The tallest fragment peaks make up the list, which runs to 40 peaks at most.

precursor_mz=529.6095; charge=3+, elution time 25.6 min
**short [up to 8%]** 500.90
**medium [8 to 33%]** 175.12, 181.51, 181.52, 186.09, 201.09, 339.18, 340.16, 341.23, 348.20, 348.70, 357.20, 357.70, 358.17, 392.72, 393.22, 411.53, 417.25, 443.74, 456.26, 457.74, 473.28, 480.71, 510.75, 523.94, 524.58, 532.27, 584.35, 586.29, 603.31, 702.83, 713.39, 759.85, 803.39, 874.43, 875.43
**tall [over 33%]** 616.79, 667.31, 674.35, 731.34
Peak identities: y1 at 175.12 | b3 at 341.23 | b6-H2O++ at 348.20 | b6++ at 357.20 | b7++ at 392.72 | y3 at 417.25 | b4 at 456.26 | y4 at 532.27 | b5 at 584.35 | y5 at 603.31 | y6 at 674.35 | b6 at 713.39 | y7 at 803.39 | y8 at 874.43
Peptide matches:
  RLADKEAEAADLER - confident
Elemental formula: C65H111N21O25
Theoretical neutral mass: 1585.8060 Da
Precursor mass error: +0.4 ppm
Cleavages seen: 10 of 13
Taxon: Chlamydomonas reinhardtii
Measured neutral mass: 1585.807 Da

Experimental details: Organism of origin: Chlamydomonas reinhardtii. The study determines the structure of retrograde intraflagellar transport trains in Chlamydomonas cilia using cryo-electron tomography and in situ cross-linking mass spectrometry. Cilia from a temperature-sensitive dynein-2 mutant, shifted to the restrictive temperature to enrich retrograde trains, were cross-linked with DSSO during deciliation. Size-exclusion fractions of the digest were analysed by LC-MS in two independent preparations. Conditions of this sample: strain: CC-4422 (dhc1b-3, mt+); genotype: dhc1b-3 temperature-sensitive dynein-2 heavy chain mutant; material: cilia; treatment: 34 °C for 10 hours, in situ DSSO cross-linking; medium: Tris-acetate-phosphate (TAP); extract: DSSO cross-linked peptides, size exclusion chromatography fraction; fraction: SEC B12. enzyme=trypsin. The instrument in this experiment was Orbitrap Eclipse.